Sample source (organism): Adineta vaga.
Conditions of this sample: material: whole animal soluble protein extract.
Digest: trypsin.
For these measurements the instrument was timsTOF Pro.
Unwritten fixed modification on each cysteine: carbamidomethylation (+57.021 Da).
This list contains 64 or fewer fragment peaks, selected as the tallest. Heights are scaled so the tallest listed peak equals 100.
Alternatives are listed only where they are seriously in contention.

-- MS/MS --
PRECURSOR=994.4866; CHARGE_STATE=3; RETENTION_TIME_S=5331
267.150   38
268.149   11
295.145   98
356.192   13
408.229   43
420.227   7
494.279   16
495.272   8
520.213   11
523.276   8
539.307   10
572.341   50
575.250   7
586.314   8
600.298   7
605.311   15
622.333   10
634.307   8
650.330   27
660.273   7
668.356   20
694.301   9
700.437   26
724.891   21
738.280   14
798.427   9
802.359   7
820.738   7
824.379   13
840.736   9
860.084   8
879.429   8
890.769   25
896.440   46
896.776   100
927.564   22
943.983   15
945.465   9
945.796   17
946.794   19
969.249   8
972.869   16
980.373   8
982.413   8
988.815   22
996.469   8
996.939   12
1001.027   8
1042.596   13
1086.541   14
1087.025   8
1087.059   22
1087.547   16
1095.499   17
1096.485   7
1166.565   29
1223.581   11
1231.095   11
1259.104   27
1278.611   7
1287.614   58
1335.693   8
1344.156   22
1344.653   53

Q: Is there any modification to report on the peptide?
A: The answer is no.

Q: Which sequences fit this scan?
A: FFLGGQCGDIYEFLYEDNIKPTLNK
ID confidence: firm, 99%

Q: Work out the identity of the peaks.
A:
572.341,y5
700.437,y6 +K
927.564,y8 +NI
1042.596,y9 +D
586.314,y10^2 +E
943.983,y15^2
1086.541,y18^2 +GDI
1166.565,y19^2 +C
1259.104,y21^2 +GQ
1287.614,y22^2 +G
1344.156,y23^2 +L
896.440,y23^3
945.465,y24^3 +F
295.145,b2 +FF
408.229,b3 +L
650.330,b6 +GGQ
982.413,b9 +CGD
1095.499,b10 +I
1278.611,y22-18^2
267.150,a2
622.333,a6
988.815,p-17^3
356.192,int LGGQ
896.776,y23^3 isotope
945.796,y24^3 isotope
1344.653,y23^2 isotope